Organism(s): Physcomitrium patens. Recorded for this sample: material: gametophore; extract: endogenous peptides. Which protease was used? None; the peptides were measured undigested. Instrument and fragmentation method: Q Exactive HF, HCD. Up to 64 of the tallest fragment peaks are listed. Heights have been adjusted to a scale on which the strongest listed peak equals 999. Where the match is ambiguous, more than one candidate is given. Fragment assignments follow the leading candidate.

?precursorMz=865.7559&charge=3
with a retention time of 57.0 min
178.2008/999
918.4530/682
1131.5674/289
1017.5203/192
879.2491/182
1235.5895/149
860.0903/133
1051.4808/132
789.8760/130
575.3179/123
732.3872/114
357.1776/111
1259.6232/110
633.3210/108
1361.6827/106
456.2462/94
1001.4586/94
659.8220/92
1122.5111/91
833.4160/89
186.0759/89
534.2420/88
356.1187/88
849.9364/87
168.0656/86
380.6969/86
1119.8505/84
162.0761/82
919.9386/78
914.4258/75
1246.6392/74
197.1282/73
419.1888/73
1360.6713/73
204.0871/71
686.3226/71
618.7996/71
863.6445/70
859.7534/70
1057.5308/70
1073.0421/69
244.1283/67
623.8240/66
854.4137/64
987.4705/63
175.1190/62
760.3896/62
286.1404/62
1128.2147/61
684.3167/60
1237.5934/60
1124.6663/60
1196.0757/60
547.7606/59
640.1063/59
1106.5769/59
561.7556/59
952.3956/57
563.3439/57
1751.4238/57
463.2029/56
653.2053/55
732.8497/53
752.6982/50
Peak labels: 175.1190 is y1; 419.1888 is y3; 633.3210 is y5; 732.3872 is y6; 918.4530 is y8; 1017.5203 is y9; 1131.5674 is y10; 1259.6232 is y11; 1360.6713 is y12; 952.3956 is b8; 1051.4808 is b9; 1122.5111 is b10; 561.7556 is b10²⁺; 1235.5895 is b11; 732.8497 is b13²⁺; 789.8760 is b14²⁺; 659.8220 is b12-H2O²⁺; 859.7534 is precursor-H2O³⁺; 860.0903 is precursor-NH3³⁺; 286.1404 is internal VGE; 1361.6827 is y12+i
Candidate: [Acetyl]-ADHDDKEVVALTQNVGEVTIEDR
Assignment confidence: very high, 98%
Next best: -
PTMs: acetylation on the N-terminus
Chemical formula: C108H175N31O43
Theoretical neutral mass: 2594.2460 Da
Mass error: -0.1 ppm
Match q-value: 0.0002
Protein match: Water stress and hypersensitive response domain-containing protein (LOC112276805, A9T7E0)
Location: 2-24
Observed mass: 2594.246 Da